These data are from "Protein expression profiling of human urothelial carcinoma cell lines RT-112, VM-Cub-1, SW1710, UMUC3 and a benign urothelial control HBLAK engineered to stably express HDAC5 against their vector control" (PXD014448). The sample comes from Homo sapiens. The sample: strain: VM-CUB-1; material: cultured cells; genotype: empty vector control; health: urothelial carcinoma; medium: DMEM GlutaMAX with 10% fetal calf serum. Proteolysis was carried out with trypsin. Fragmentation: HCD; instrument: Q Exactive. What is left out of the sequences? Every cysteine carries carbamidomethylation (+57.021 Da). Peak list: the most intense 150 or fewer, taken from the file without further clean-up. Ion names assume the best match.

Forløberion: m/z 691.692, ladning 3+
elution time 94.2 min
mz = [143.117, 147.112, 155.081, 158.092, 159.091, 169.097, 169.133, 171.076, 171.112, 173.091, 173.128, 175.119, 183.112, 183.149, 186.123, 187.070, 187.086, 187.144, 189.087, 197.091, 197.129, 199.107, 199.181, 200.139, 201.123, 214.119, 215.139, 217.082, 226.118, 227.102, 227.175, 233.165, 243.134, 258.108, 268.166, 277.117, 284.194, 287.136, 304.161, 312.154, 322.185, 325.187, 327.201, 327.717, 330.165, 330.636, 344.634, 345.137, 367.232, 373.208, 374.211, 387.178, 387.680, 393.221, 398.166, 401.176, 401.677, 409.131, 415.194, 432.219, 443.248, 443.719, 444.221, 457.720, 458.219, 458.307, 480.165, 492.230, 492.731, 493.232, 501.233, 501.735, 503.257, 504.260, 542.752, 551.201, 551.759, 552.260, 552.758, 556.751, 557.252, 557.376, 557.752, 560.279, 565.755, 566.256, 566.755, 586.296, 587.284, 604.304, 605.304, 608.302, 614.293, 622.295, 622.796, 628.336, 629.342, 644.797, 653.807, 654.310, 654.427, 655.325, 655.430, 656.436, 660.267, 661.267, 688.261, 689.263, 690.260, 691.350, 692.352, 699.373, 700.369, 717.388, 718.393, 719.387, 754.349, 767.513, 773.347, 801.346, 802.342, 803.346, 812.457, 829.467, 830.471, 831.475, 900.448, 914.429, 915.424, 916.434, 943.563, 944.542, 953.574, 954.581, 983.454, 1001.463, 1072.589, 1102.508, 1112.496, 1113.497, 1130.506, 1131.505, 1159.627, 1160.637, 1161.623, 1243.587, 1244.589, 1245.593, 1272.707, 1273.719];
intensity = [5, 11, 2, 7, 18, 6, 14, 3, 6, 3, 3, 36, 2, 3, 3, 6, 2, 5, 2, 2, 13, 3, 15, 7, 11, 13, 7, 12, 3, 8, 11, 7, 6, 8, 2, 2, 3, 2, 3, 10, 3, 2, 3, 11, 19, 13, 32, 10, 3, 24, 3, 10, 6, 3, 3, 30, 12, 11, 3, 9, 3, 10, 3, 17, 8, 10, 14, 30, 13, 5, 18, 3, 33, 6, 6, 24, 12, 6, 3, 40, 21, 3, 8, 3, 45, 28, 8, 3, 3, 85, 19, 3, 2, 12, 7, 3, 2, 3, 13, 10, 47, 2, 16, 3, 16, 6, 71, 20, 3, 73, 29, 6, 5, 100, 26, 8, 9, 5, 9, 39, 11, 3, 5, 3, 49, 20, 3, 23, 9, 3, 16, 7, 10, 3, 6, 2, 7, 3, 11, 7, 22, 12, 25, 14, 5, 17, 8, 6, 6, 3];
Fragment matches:
- y(1) +R, 175.119
- y(2) +E, 304.161
- y(3) +Q, 432.219
- y(4) +A, 503.257
- y(5) +T, 604.304
- y(6) +L, 717.388
- y(7) +I, 830.471
- y(8) +L, 943.563
- y(9) +E, 1072.589
- y(10) +S, 1159.627
- y(11) +I, 1272.707
- b(3) +CQ[-17.0265]H, 409.131
- b(4) +A, 480.165
- b(5) +A, 551.201
- b(6) +H, 688.261
- b(6)^2+, 344.634
- b(7) +I, 801.346
- b(7)^2+, 401.176
- b(8) +I, 914.429
- b(8)^2+, 457.720
- b(9) +S, 1001.463
- b(9)^2+, 501.233
- b(10) +E, 1130.506
- b(10)^2+, 565.755
- b(11) +L, 1243.587
- b(11)^2+, 622.295
- y(1)-NH3, 158.092
- y(2)-NH3, 287.136
- y(3)-NH3, 415.194
- y(5)-H2O, 586.296
- y(6)-H2O, 699.373
- y(7)-H2O, 812.457
- b(9)-H2O, 983.454
- b(9)-H2O^2+, 492.230
- b(10)-H2O, 1112.496
- b(10)-H2O^2+, 556.751
- a(6), 660.267
- a(7), 773.347
- a(10), 1102.508
- internal TA-H2O, 155.081
- internal TA, 173.091
- internal IS-CO, 173.128
- internal IS-H2O, 183.112
- internal LT-CO, 187.144
- internal SE-CO, 189.087
- internal LT-H2O, 197.129
- internal II-CO, 199.181
- internal IS, 201.123
- internal LT, 215.139
- internal SE, 217.082
- internal II, 227.175
- internal EL, 243.134
- internal QE, 258.108
- internal ISE-H2O, 312.154
- internal AHI, 322.185
- internal ISE, 330.165
- internal AAHI, 393.221
- internal IISE, 443.248
- b(6)^2+ 13C, 345.137
- b(7)^2+ 13C, 401.677
- b(8)^2+ 13C, 458.219
- b(9)-H2O^2+ 13C, 492.731
- b(9)-H2O^2+ 13C2, 493.232
- b(9)^2+ 13C, 501.735
- y(4) 13C, 504.260
- b(10)-H2O^2+ 13C, 557.252
- b(10)-H2O^2+ 13C2, 557.752
- b(10)^2+ 13C, 566.256
- b(10)^2+ 13C2, 566.755
- y(5) 13C, 605.304
- b(11)^2+ 13C, 622.796
- a(6) 13C, 661.267
- b(6) 13C, 689.263
- y(6) 13C, 718.393
- b(7) 13C, 802.342
- b(7) 13C2, 803.346
- y(7) 13C, 831.475
- b(10)-H2O 13C, 1113.497
- b(10) 13C, 1131.505
- y(10) 13C, 1160.637
- b(11) 13C, 1244.589
- b(11) 13C2, 1245.593
- y(11) 13C, 1273.719
Ranked matches:
#1 CQ[-17.0265]HAAHIISELILTAQER: likely, 75%
Neutral mass: 2072.054 Da